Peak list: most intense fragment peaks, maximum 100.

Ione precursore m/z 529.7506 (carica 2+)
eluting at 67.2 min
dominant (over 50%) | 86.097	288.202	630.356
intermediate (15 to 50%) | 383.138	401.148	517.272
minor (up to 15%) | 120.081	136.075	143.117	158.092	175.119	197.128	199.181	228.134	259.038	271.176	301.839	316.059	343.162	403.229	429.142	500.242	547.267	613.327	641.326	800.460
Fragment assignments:
175.119,y1
288.202,y2
403.229,y3
517.272,y4
630.356,y5
800.460,y7
259.038,b2
316.059,b3
429.142,b4
158.092,y1-NH3
271.176,y2-NH3
500.242,y4-NH3
613.327,y5-NH3
401.148,a4
228.134,internal IN
343.162,internal IND
86.097,imm. L/I
Leading candidate: C(+39.99)DGLINDIR
P(correct): 75%
Not ruled out: something unlisted, 25%
Observed mass: 1057.487 Da

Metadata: The sample originates from Sordaria macrospora. The sample: strain: R19027 (wild type); genotype: wild type; genome: PRJNA391581; material: mycelium; time: 7 days; medium: BMM liquid medium; method: trypsin digestion, pH 8. The sample was digested using trypsin.